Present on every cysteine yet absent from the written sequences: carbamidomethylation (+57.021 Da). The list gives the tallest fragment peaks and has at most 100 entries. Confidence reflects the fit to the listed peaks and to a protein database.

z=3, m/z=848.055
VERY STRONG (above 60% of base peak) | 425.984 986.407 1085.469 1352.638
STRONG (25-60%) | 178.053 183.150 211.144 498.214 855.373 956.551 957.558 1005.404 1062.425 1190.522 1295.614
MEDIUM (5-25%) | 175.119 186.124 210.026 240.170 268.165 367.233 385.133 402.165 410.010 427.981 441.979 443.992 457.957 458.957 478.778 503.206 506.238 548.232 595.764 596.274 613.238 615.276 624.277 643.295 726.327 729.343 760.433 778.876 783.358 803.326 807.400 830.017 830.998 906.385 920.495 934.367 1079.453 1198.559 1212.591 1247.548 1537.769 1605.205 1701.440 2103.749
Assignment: YARDHCMAGKGPIVMELDCYR 99%
Modifications: only the fixed ones
Cleavages seen: 16 of 20
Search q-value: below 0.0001
Neutral mass: 2541.143 Da
Order not shown by the fragments: Y1-D4, C19-Y20
Peak assignments: 986.407 y7; 1352.638 y11; 1085.469 y8; 1295.614 y10; 498.214 y3; 1190.522 b10; 855.373 y6; 1062.425 b9; 1005.404 b8; 211.144 int PI; 183.150 int PI-CO; 175.119 y1; 643.295 b5; 186.124 int GK; 934.367 b7; 726.327 y5; 506.238 b4; 268.165 int GPI; 1247.548 b11; 613.238 y4; 624.277 b11^2+; 1198.559 y9; 595.764 b10^2+; 729.343 b13^2+; 503.206 b8^2+; 778.876 b14^2+; 803.326 b6; 615.276 b11-H2O^2+; 402.165 b6^2+; 367.233 int GPIV

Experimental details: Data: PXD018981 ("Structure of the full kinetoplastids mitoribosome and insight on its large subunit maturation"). Species in the dataset: Leishmania tarentolae and Trypanosoma cruzi cruzi. Enzymatic digestion was performed using trypsin. The peptides were measured on Q Exactive.